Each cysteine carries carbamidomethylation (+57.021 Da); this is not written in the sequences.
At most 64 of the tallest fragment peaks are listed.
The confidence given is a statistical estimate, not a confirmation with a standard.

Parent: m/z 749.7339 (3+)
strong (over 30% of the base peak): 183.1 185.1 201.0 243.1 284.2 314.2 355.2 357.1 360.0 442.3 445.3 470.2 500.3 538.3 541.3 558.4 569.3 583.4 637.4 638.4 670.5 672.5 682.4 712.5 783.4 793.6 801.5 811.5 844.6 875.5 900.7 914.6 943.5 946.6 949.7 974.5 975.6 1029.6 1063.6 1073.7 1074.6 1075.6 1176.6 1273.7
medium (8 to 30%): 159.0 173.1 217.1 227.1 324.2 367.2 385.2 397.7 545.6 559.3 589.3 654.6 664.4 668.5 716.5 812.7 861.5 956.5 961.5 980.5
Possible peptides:
1) VPTTGIIEYPFDLENIIFR(+10) 98%
Mods: a heavy SILAC label on R19 | Precursor error: -2.8 ppm | Intensity explained: 47% | Order not fixed by the main ion series: P2-I6, I17-F18
Labelled peaks:
  185.1 y1
  314.2 y2-H2O
  445.3 y3
  558.4 y4
  559.3 y4 iso1
  569.3 b6
  589.3 y9²⁺
  637.4 y10²⁺
  664.4 b7-H2O
  672.5 y5
  682.4 b7
  783.4 y12²⁺
  801.5 y6
  811.5 b8
  812.7 b8 iso1
  914.6 y7
  949.7 b17-H2O²⁺
  956.5 b9-H2O
  974.5 b9
  1029.6 y8
  1074.6 y18²⁺
  1176.6 y9
  1273.7 y10

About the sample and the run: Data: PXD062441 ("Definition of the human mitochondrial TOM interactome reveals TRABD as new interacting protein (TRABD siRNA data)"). The sample is from Homo sapiens. The sample: strain: HEK293 Flp-In T-REx; material: whole cell lysate; medium: SILAC DMEM high glucose with 10% dialyzed FBS; time: 72 h after siRNA transfection; silac mix: TRABD siRNA versus non-targeting siRNA. Proteins were digested with trypsin. The mass spectrometer used was Orbitrap Ascend, with HCD as the fragmentation method. Fragments were measured at unit resolution, so match them within 0.5 m/z.